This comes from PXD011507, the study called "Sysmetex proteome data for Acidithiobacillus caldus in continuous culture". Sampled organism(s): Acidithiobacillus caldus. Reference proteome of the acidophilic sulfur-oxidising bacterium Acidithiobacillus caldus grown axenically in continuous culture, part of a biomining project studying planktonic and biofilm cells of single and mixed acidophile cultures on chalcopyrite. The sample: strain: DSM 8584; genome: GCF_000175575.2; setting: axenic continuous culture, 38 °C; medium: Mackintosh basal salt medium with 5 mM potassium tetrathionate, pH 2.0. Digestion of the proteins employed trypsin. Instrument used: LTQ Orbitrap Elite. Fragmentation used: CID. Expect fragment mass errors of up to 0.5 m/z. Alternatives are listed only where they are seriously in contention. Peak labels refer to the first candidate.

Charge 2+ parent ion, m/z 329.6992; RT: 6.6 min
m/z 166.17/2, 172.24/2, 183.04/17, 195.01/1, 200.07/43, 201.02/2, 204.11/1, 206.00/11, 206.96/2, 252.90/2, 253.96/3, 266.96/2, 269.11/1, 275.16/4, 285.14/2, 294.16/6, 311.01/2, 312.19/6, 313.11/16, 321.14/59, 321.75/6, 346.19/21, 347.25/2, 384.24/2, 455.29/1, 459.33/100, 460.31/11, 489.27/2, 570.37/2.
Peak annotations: 204.11: y2 +GK | 275.16: y3 +A | 346.19: y4 +A | 459.33: y5 +L | 294.16: y6^2 +Q | 200.07: b2 +AQ | 313.11: b3 +L | 384.24: b4 +A | 455.29: b5 +A | 570.37: y6-NH3 | 183.04: b2-NH3 | 285.14: a3 | 321.14: p-H2O^2 | 460.31: y5 iso1
ID: AQLAAGK - very high, 99%
Modified residues: none | Precursor error: +4.4 ppm | Explained intensity: 86% | Backbone bonds with an ion: 5 of 6 | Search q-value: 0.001 | Protein: Porin (BAE27_08655, A0A1E7YM41) | Residues: 384-390 | Taxon: Acidithiobacillus caldus | Neutral mass: 657.384 Da | Residues whose order the peaks leave open: G6-K7